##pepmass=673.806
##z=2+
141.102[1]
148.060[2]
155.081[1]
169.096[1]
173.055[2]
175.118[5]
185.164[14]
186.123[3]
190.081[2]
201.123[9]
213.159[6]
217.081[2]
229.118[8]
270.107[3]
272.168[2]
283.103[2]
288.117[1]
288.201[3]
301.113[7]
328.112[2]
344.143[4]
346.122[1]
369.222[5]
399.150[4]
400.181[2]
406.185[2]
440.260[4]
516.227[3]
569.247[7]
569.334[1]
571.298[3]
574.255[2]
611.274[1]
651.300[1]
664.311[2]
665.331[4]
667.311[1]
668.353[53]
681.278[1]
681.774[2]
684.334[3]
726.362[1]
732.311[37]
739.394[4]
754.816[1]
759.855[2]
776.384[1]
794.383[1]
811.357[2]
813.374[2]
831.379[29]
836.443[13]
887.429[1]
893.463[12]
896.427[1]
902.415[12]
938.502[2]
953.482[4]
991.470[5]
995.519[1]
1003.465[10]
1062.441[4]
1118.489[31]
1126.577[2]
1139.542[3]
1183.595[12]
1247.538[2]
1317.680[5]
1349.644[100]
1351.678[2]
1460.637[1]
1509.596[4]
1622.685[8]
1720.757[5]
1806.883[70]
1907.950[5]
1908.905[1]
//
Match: no confident match
Observed mass: 1345.597 Da

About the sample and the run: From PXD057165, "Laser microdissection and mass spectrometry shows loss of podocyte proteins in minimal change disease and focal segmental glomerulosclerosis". The sample was prepared from Homo sapiens. Sample details: material: kidney glomeruli (laser-microdissected, FFPE biopsy); clinical group: membranous nephropathy. The proteins were cleaved with trypsin. MS instrument: Q Exactive.